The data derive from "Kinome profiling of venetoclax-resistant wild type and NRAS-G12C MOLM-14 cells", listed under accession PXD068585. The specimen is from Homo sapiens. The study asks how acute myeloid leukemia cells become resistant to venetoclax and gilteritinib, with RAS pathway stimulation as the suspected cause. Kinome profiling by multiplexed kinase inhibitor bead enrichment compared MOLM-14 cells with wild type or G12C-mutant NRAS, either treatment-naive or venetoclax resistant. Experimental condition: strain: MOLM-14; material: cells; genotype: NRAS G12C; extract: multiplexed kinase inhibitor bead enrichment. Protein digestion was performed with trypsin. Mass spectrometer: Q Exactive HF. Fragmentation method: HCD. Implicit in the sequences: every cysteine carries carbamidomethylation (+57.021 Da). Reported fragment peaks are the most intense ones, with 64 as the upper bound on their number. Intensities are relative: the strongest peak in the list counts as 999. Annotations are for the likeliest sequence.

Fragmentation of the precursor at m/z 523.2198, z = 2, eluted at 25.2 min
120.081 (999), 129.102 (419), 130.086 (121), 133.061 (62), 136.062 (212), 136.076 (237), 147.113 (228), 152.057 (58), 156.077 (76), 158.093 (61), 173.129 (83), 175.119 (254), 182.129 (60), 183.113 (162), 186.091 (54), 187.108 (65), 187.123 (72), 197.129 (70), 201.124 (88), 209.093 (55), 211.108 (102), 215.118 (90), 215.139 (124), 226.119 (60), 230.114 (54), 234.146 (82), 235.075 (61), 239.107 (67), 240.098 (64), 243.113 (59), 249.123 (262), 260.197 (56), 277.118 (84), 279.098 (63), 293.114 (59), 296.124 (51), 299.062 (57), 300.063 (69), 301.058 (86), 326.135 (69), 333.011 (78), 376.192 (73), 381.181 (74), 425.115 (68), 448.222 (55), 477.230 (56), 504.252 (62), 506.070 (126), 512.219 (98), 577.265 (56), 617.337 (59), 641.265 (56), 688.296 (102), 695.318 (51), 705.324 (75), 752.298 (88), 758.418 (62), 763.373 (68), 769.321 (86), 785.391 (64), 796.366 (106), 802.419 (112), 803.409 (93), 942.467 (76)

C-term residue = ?
Lysine, K.

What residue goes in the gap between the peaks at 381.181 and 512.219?
The two peaks differ by 131.038; this matches methionine (M), residue mass 131.040.

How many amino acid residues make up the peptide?
Residue count: 8.

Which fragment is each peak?
147.11 is y1 | 234.15 is y2 | 381.18 is y3 | 512.22 is y4 | 641.27 is y5 | 769.32 is y6 | 277.12 is b2 | 129.10 is y1-H2O | 130.09 is y1-NH3 | 448.22 is y4-CH4SO | 577.27 is y5-CH4SO | 705.32 is y6-CH4SO | 752.30 is y6-NH3 | 249.12 is a2 | 120.08 is F immonium

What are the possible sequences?
FEQEMM[Oxidation]SK, very likely; FEQEM[Oxidation]MSK, long shot

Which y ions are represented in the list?
y1, y2, y3, y4, y5 and y6.